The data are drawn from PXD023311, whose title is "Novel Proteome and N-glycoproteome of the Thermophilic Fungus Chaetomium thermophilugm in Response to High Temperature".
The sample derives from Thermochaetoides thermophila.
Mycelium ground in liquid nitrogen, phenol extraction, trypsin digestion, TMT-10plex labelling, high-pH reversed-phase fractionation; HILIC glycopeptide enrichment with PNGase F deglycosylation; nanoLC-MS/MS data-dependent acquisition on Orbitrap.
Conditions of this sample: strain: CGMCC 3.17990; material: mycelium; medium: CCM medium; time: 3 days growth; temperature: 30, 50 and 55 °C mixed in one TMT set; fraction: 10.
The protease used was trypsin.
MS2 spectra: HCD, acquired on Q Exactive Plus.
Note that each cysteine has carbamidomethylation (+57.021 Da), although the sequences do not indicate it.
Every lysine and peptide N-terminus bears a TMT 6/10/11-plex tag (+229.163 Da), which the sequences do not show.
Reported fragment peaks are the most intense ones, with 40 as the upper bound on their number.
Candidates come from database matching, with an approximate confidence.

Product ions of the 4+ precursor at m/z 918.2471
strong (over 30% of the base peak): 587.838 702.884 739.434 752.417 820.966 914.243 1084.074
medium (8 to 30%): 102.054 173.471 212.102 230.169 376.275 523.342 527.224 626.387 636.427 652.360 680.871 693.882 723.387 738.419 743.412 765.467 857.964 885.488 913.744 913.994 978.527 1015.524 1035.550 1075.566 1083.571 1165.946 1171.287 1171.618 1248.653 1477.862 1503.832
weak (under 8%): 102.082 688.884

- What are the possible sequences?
  EETKLDETVPNWEYPEKEEIFK, confident

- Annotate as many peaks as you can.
  1084.07	y13 2+
752.42	b9 2+
587.84	b6 2+
702.88	b8 2+
739.43	y8 2+
914.24	precursor-NH3 4+ 13C
820.97	y9 2+
913.99	precursor-NH3 4+
1015.52	b13 2+
230.17	cleaved tag
652.36	b7 2+
743.41	b9-H2O 2+
978.53	y11 2+
523.34	y2
857.96	b11 2+
913.74	precursor-H2O 4+
1477.86	y8
1248.65	y16 2+
626.39	y6 2+
885.49	y10 2+
527.22	int PNWE
1035.55	y12 2+
376.28	y1
1503.83	b9
765.47	y4
693.88	b8-H2O 2+
212.10	int PN
1075.57	y13-NH3 2+
636.43	y3
102.05	Imm-E

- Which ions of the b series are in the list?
  b6, b7, b8, b9, b11 and b13.

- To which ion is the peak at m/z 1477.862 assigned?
  The peak at m/z 1477.862 is assigned to y8, which represents the last 8 residues (PEKEEIFK), charge 1+.